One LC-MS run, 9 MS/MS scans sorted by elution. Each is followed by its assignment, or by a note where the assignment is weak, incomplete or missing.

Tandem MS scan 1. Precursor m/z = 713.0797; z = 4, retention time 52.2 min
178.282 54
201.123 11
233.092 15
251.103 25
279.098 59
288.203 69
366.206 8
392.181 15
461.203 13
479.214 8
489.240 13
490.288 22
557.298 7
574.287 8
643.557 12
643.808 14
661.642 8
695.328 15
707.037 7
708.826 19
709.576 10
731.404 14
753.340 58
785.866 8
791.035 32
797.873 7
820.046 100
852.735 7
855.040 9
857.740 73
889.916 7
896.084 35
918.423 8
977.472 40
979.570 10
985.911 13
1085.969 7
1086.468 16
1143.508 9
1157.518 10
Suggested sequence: YDISIC[+71.0371]TFGHAGDGNLHPTC[+71.0371]TTDIR
Confidence: 90%
Could also be: nothing close
Assignments: 820.05 [y22+++], 857.74 [y23+++], 288.20 [y2], 279.10 [b2], 753.34 [y20+++], 977.47 [y8], 896.08 [y24+++], 791.04 [y21+++], 251.10 [a2], 708.83 [precursor-NH3++++], 695.33 [y19+++], 392.18 [b3], 643.81 [y23++++ iso1], 489.24 [y8++], 461.20 [b4-H2O], 643.56 [y23++++], 201.12 [int(IS)], 785.87 [y14++], 479.21 [b4], 661.64 [y18+++], 574.29 [b5-H2O], 918.42 [y17++], 889.92 [y16++]

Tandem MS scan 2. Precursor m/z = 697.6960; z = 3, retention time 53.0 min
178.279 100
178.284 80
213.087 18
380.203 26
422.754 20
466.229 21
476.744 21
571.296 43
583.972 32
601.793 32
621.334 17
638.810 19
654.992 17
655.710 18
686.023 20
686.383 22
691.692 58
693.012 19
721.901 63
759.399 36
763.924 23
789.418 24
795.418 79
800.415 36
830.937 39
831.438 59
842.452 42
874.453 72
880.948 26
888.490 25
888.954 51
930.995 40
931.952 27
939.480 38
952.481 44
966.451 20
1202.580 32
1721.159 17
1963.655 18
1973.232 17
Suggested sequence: ETLSAM(+15.99)AEILGDREIAVTR
Confidence: 90%
Could also be: nothing close
Molecular formula: C87H151N25O32S
Assignments: 795.42 [y14++], 874.45 [y16++], 721.90 [y13++], 831.44 [y15++ iso1], 691.69 [precursor-H2O+++], 842.45 [y16-CH4SO++], 931.00 [y17++], 830.94 [y15++], 686.38 [y12++], 422.75 [y7++], 213.09 [b2-H2O]

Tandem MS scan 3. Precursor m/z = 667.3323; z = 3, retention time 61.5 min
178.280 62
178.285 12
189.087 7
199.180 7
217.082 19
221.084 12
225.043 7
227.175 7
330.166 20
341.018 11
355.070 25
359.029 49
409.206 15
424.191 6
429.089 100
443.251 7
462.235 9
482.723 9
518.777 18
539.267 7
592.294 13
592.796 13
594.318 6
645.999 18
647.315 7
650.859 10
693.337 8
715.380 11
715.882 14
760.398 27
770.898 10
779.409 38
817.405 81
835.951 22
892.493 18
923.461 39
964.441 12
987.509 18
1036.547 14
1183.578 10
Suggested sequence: RFDDLLYLM(+15.99)PAAQTSDK
Confidence: 90%
Could also be: nothing close
Molecular formula: C88H138N22O29S
Assignments: 817.41 [y8], 923.46 [b7], 760.40 [b6], 646.00 [precursor-CH4SO+++], 518.78 [b8++], 409.21 [y8++], 1036.55 [b8], 592.80 [b9++ iso1], 592.29 [b9++], 964.44 [y9], 1183.58 [b9], 462.24 [b7++], 482.72 [y9++], 539.27 [y10++], 647.32 [b5], 424.19 [int(YLM(+15.99))]

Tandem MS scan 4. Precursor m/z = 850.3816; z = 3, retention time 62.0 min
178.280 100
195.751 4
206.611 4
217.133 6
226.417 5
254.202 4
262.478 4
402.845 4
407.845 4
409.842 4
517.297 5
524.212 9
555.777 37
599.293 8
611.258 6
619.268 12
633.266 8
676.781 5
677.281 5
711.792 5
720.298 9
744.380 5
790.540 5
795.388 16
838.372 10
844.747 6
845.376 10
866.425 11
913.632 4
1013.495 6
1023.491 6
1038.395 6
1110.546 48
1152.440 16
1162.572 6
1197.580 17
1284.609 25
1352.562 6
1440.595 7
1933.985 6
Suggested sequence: EDGVHYYC[+71.0371]NISSPFAYDGEAIK
Confidence: 90%
Could also be: nothing close
Assignments: 1110.55 [y10], 555.78 [y10++], 1284.61 [y12], 1197.58 [y11], 1152.44 [b9], 795.39 [y7], 866.43 [y8], 720.30 [b12++], 633.27 [b10++], 599.29 [y11++], 1352.56 [b11], 1013.50 [y9], 1038.40 [b8], 517.30 [y5], 677.28 [b11++ iso1], 676.78 [b11++]

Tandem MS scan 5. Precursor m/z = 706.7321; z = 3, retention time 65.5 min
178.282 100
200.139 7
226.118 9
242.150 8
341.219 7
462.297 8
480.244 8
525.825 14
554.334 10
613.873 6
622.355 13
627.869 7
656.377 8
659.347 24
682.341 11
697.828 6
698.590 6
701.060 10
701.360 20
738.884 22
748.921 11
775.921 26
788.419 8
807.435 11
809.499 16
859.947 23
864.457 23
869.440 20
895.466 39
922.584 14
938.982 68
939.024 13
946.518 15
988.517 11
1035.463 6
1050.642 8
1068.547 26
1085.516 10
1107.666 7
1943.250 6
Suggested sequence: LQNARIIIQGFGNAGSFLAK
Confidence: 90%
Could also be: nothing close
Molecular formula: C96H156N28O26
Assignments: 1068.55 [y11], 864.46 [y9], 809.50 [b7], 922.58 [b8], 525.83 [b9++], 939.02 [y18++], 622.36 [y6], 748.92 [b14++], 807.44 [y8], 554.33 [b10++], 701.06 [precursor-NH3+++], 656.38 [b12++], 242.15 [b2], 1050.64 [b9], 1107.67 [b10], 200.14 [y2-H2O], 627.87 [b11++]

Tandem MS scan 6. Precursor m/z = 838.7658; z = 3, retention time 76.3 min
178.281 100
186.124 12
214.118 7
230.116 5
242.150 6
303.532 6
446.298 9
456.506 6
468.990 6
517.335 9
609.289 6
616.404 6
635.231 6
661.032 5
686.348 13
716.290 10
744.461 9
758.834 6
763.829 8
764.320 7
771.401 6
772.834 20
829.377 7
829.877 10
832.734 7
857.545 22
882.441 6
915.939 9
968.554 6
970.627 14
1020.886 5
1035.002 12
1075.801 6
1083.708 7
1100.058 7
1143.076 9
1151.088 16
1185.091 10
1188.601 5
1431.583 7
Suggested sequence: NVNDTYGHQTGDEILIQVASVIK
Confidence: 90%
Could also be: nothing close
Molecular formula: C109H176N30O38
Assignments: 857.55 [y8], 772.83 [b14++], 1151.09 [y21++], 970.63 [y9], 186.12 [a2], 1035.00 [b19++], 716.29 [b13++], 829.88 [b15++ iso1], 446.30 [y4], 517.34 [y5], 744.46 [y7], 763.83 [b14-H2O++], 829.38 [b15++], 1083.71 [y10], 764.32 [b7], 1431.58 [b13], 214.12 [b2], 242.15 [int(IQ)], 616.40 [y6], 230.12 [int(QT)]

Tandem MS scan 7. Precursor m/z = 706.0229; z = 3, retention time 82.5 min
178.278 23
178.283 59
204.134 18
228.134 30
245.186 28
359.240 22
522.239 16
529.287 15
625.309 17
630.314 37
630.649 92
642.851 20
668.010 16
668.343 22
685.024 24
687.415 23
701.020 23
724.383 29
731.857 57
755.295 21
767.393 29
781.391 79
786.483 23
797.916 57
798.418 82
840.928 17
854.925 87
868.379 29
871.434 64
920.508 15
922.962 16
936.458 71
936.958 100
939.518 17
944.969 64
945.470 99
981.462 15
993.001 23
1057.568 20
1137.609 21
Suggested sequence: GGIFM(+15.99)FYNIHDELLFVGK
Confidence: 90%
Could also be: nothing close
Molecular formula: C101H146N22O26S
Assignments: 936.96 [y15-NH3++ iso1], 945.47 [y15++ iso1], 798.42 [y13++ iso1], 936.46 [y15-NH3++], 871.43 [y14++], 944.97 [y15++], 797.92 [y13++], 630.31 [y15+++], 228.13 [b3], 724.38 [y12++], 993.00 [y16-NH3++], 668.34 [y16+++ iso1], 1057.57 [y9], 642.85 [y11++], 204.13 [y2], 668.01 [y16+++], 522.24 [b5], 920.51 [y8], 529.29 [y9++]

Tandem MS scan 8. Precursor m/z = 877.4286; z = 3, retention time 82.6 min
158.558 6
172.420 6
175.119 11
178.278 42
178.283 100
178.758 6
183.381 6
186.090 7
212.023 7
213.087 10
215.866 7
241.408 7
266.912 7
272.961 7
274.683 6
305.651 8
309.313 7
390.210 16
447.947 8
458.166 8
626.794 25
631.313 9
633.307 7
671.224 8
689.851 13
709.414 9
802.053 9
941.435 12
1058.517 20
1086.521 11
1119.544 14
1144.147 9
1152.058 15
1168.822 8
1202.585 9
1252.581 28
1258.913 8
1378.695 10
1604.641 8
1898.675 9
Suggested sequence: GGITGEGAEVIHASVPDVFDEVFER
Confidence: 60%
Could also be: nothing close
Assignments: 1252.58 [y10], 626.79 [y10++], 1058.52 [y19++], 689.85 [b15++], 941.44 [y7], 175.12 [y1], 1378.70 [b15], 631.31 [b14-H2O++]

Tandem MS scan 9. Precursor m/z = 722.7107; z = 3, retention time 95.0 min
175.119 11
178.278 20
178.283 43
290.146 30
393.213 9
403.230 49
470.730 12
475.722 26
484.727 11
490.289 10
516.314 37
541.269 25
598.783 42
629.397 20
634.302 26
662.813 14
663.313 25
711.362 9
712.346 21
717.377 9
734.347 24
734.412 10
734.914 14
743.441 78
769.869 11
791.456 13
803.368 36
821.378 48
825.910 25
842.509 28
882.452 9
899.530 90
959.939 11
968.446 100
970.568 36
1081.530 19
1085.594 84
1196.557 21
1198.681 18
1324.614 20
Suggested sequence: REATFESFIDAGVNLLIDR
Confidence: 99%
Could also be: nothing close
Molecular formula: C96H152N26O31
Assignments: 968.45 [b8], 899.53 [y8], 1085.59 [y10], 743.44 [y6], 403.23 [y3], 821.38 [b7], 598.78 [b10++], 516.31 [y4], 970.57 [y9], 803.37 [b7-H2O], 290.15 [y2], 842.51 [y7], 634.30 [b11++], 475.72 [b8-H2O++], 541.27 [b9++], 825.91 [b15++], 734.35 [b6], 712.35 [b13++], 1196.56 [b10], 629.40 [y5], 1324.61 [b12], 1081.53 [b9], 1198.68 [y11], 662.81 [b12++], 175.12 [y1], 484.73 [b8++], 882.45 [b16++]

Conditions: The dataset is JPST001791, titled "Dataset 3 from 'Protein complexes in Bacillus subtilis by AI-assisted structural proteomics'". In terms of species, the sample is from Bacillus subtilis subsp. subtilis str. 168. Cells crosslinked in suspension with DSSO, lysed; soluble proteome fractionated by protein SEC into pools; tryptic digestion; crosslinked peptides enriched by SCX and separated by peptide SEC; Orbitrap Fusion Lumos or Q Exactive HF LC-MS/MS. Conditions of this sample: strain: 168; material: cells, soluble proteome; treatment: in-cell crosslinking with DSSO; extract: crosslinked peptides enriched by cation exchange and size exclusion chromatography. Digestion was done with trypsin. Instrument = Orbitrap Fusion Lumos.